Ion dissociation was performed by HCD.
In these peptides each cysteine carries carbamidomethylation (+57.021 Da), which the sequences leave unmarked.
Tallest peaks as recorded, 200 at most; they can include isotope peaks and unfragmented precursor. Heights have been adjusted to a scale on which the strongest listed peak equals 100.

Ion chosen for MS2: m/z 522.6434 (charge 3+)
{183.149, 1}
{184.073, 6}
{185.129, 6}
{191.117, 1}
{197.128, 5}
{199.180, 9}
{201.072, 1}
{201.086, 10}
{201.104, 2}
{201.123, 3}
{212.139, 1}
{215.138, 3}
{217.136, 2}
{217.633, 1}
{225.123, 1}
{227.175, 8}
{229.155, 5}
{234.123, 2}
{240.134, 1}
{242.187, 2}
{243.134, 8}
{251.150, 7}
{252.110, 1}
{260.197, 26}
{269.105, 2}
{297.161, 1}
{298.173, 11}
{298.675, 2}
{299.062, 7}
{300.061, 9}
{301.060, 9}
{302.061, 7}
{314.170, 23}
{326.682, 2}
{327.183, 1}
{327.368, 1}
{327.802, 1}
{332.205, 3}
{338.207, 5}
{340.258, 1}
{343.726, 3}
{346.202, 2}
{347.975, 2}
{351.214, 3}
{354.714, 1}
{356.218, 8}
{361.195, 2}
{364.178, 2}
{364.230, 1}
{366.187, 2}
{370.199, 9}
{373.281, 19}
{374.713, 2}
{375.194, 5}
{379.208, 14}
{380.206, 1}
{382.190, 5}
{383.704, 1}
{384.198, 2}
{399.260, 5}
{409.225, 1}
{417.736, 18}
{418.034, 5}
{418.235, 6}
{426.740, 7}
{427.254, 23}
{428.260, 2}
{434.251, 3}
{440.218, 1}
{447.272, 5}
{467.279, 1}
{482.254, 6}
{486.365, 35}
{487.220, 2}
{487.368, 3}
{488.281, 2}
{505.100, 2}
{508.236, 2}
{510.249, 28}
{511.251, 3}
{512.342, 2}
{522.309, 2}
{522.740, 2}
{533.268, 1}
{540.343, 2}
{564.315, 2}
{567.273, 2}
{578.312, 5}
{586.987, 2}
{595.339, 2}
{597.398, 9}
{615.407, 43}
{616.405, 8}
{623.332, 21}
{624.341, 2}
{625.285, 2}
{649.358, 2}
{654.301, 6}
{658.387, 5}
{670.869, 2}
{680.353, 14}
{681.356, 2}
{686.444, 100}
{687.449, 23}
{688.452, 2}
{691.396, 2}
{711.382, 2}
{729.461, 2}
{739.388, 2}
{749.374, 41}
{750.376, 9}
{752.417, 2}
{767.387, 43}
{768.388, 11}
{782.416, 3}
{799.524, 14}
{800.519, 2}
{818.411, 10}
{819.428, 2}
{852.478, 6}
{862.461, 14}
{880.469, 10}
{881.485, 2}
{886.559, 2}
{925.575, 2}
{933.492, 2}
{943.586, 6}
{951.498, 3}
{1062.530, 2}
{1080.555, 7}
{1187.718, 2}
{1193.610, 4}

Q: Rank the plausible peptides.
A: GALHMIGSLAEILLK
Assignment confidence: 99%

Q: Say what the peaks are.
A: 185.129 is int. AL; 199.180 is int. IL-CO; 201.086 is int. AE; 201.123 is int. SL; 215.138 is int. EI-CO; 225.123 is int. EI-H2O; 227.175 is int. IL; 242.187 is y2-H2O; 243.134 is int. EI; 251.150 is int. LH; 260.197 is y2; 269.105 is int. HM; 314.170 is int. LAE; 338.207 is int. EIL-H2O; 340.258 is int. ILL; 343.726 is y6²⁺; 351.214 is a4; 356.218 is int. EIL; 361.195 is b4-H2O; 373.281 is y3; 375.194 is b8-H2O²⁺; 379.208 is b4; 382.190 is int. LHM; 384.198 is b8²⁺; 427.254 is int. LAEI; 428.260 is int. LAEI iso1; 482.254 is a5; 486.365 is y4; 487.368 is y4 iso1; 510.249 is b5; 511.251 is b5 iso1; 595.339 is a6; 597.398 is y5-H2O; 615.407 is y5; 623.332 is b6; 624.341 is b6 iso1; 680.353 is b7; 681.356 is b7 iso1; 686.444 is y6; 687.449 is y6 iso1; 688.452 is y6 iso2; 739.388 is a8; 749.374 is b8-H2O; 750.376 is b8-H2O iso1; 767.387 is b8; 768.388 is b8 iso1; 799.524 is y7; 852.478 is a9; 862.461 is b9-H2O; 880.469 is b9; 886.559 is y8; 925.575 is y9-H2O; 933.492 is b10-H2O; 943.586 is y9; 951.498 is b10; 1062.530 is b11-H2O; 1080.555 is b11; 1187.718 is y11

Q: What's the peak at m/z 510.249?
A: For m/z 510.249, the assignment is b5: the first 5 residues (GALHM), charge 1+.

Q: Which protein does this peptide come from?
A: Importin-7 (IPO7, O95373), residues 431 to 445.

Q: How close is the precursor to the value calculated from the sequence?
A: Error in ppm: +4.6 (calculated m/z 522.6410).

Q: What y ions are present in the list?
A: y2, y3, y4, y5, y6, y7, y8, y9 and y11.